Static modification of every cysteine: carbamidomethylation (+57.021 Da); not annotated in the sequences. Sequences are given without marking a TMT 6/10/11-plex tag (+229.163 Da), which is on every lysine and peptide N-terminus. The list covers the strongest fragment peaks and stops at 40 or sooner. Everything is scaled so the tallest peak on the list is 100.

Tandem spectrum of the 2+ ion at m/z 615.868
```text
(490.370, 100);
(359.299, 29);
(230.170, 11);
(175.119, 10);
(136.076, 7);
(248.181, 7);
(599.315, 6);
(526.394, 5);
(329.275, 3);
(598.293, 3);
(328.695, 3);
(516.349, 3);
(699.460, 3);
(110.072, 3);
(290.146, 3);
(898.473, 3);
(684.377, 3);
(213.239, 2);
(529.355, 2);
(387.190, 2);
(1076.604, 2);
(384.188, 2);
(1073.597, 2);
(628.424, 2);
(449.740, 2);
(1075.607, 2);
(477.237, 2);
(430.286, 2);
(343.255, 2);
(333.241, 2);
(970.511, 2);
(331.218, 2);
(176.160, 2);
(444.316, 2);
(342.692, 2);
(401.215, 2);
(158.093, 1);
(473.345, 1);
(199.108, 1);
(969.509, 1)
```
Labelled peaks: 158.093 y(1)-NH3; 175.119 y(1); 230.170 intact tag; 290.146 y(2); 331.218 b(1); 342.692 y(6)-H2O^2; 430.286 b(2); 529.355 b(3); 628.424 b(4); 699.460 b(5)
Leading candidate: TVVVAIEDR
Certainty: 0.90
Mods: only the fixed ones
Elemental formula: C51[13C]4H96N13[15N]O17
Calculated monoisotopic mass: 1229.7182 Da
Matched intensity: 16%
Cleavages seen: 7 of 8
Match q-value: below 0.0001
Protein match: Small ribosomal subunit protein uS17 (rpsQ, Q31L16)
Position in protein: 18-26
Organism: Synechococcus elongatus
Measured neutral mass: 1229.721 Da
Residues whose order the peaks leave open: I6-E7

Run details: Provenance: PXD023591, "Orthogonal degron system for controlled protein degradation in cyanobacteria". The sample was obtained from Synechococcus elongatus PCC 7942 = FACHB-805. Recorded for this sample: strain: PCC 7942; method: TMT labelling, nanoLC-MS/MS Q Exactive HF-X, HCD DDA; mixed conditions: uninduced, 2 h induced, 4 h induced degron system (3 replicates each). Proteins were cut into peptides with trypsin.